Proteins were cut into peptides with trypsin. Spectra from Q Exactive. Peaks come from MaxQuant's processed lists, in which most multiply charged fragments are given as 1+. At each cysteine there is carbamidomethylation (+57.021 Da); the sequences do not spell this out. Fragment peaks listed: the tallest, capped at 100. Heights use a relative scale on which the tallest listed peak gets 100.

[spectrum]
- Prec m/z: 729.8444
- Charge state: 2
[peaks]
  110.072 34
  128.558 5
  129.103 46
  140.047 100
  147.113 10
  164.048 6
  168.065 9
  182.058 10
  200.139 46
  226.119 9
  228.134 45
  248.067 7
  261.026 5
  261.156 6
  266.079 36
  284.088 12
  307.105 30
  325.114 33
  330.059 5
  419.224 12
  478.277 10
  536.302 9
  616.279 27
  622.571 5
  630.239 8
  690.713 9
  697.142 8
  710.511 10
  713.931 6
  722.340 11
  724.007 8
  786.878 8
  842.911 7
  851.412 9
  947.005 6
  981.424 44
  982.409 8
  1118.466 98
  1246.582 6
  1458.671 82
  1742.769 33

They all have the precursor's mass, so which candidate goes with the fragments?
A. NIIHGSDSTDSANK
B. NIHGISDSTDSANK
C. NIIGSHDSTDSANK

The answer is A. The number of matched b and y ions is 9 for A, 6 for B and 7 for C.

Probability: 0.99
Interpreted peaks: immonium H 110.07; y1-H2O 129.10; y1 147.11; a2 200.14; b2 228.13; y2 261.16; y4 419.22; b4 478.28; y12²⁺ 616.28; y7 722.34; y10 981.42; y11 1118.47; precursor 1458.67